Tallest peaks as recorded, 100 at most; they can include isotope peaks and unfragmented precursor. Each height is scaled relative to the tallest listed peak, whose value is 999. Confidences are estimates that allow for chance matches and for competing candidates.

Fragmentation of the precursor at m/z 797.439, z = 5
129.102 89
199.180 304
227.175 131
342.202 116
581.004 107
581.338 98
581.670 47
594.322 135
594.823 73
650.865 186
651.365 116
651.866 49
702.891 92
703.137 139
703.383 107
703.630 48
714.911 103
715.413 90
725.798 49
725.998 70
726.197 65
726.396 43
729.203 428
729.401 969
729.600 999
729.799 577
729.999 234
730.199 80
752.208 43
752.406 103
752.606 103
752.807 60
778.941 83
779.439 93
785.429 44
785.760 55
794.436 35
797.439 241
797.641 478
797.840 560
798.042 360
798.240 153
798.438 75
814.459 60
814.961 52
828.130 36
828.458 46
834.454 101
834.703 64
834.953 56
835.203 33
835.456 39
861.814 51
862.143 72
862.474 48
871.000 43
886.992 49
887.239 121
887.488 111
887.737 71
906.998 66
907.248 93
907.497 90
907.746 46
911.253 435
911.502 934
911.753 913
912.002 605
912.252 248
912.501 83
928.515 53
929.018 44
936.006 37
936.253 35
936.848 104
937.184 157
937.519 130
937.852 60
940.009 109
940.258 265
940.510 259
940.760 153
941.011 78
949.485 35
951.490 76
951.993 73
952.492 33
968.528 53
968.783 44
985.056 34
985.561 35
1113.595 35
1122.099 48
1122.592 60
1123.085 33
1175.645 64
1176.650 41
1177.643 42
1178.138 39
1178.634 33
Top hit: LLDPPLHEFLPQTKEQQLDLAQKIGMPVEVIMRR 0.99
Modifications: none
Formula: C179H296N48O50S2
Explained intensity: 55%
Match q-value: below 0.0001
Source protein: Pyruvate, phosphate dikinase (Amuc_1974, B2UNS1)
Taxon: Akkermansia muciniphila
Fragment ions:
594.322  y10++
650.865  y11++
714.911  y12++
778.941  y13++
814.459  y14++
871.000  y15++
581.004  y15+++
928.515  y16++
985.056  y17++
1177.643  y20++
785.429  y20+++
828.130  y21+++
861.814  y22+++
936.848  y24+++
729.203  y31^5
752.208  y32^5
227.175  b2
342.202  b3
1175.645  b10
1122.099  b19++
1113.595  y9-NH3
199.180  a2
797.439  p^5
581.338  y15+++ isotope
581.670  y15+++ 2nd isotope
594.823  y10++ isotope
651.365  y11++ isotope
651.866  y11++ 2nd isotope
715.413  y12++ isotope
729.401  y31^5 isotope
729.600  y31^5 2nd isotope
729.799  y31^5 3rd isotope
752.406  y32^5 isotope
752.606  y32^5 2nd isotope
752.807  y32^5 3rd isotope
779.439  y13++ isotope
785.760  y20+++ isotope
797.641  p^5 isotope
797.840  p^5 2nd isotope
798.042  p^5 3rd isotope
814.961  y14++ isotope
828.458  y21+++ isotope
862.143  y22+++ isotope
862.474  y22+++ 2nd isotope
929.018  y16++ isotope
937.184  y24+++ isotope
937.519  y24+++ 2nd isotope
937.852  y24+++ 3rd isotope
985.561  y17++ isotope
1122.592  b19++ isotope
1123.085  b19++ 2nd isotope
1176.650  b10 isotope
1178.138  y20++ isotope
1178.634  y20++ 2nd isotope

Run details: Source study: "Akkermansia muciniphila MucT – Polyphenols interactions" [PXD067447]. The analysed material came from Akkermansia muciniphila ATCC BAA-835. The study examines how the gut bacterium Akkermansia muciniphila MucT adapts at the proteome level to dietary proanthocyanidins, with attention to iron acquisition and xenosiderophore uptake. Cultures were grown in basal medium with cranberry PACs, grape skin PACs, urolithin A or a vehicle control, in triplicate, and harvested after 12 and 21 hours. Experimental condition: strain: MucT (ATCC BAA-835); material: cells; medium: basal medium; treatment: vehicle control; time: 12 h. The peptides result from digestion with trypsin. Fragmentation was carried out by HCD, with Orbitrap Exploris 480 as the instrument.